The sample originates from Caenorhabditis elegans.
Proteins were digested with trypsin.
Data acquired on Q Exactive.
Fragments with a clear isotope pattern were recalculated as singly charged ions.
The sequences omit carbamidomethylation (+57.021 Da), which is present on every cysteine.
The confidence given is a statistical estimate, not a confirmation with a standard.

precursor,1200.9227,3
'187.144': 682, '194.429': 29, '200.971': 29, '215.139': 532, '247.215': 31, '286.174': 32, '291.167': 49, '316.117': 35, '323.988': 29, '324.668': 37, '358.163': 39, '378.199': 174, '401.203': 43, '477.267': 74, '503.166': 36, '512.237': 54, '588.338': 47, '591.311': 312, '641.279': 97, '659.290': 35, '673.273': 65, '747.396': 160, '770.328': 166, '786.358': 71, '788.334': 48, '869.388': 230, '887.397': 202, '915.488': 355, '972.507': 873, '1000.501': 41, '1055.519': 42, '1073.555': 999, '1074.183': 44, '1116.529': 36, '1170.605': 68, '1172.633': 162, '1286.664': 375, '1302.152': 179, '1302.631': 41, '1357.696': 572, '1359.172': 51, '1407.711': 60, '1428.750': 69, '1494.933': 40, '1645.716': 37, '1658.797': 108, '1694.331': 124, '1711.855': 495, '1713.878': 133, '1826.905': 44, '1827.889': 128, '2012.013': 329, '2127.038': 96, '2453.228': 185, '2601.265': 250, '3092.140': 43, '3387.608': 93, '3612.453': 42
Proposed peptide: TLADEEEVLFDLVDGKN[+0.9840]GPEAANVTGPAGVNVSGSK [probable, 90%]
Chemical formula: C154H246N40O59
Precursor mass error: -0.4 ppm
Matched intensity: 81%
Backbone bonds with an ion: 23 of 35
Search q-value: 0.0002
From protein: CSD domain-containing protein (cey-3, P91398)
Location: 108-143
Precursor neutral mass: 3599.746 Da
Residues whose order the peaks leave open: T1-L2, F10-V13, G15-K16, G18-E20, P27-A28, G29-V30, G34-K36
Peak assignments: 187.144 a2 | 215.139 b2 | 286.174 b3 | 291.167 y3 | 316.117 int. ADE | 358.163 int. EEV | 378.199 y4 | 401.203 b4 | 477.267 y5 | 503.166 int. DEEE | 512.237 b5-H2O | 591.311 y6 | 641.279 b6-H2O | 659.290 b6 | 747.396 y8 | 770.328 b7-H2O | 788.334 b7 | 869.388 b8-H2O | 887.397 b8 | 915.488 y10 | 972.507 y11 | 1000.501 b9 | 1055.519 y23-NH3++ | 1073.555 y12 | 1172.633 y13 | 1286.664 y14 | 1357.696 y15 | 1428.750 y16 | 1711.855 y19 | 1826.905 y20 | 2012.013 y22 | 2127.038 y23 | 2601.265 y27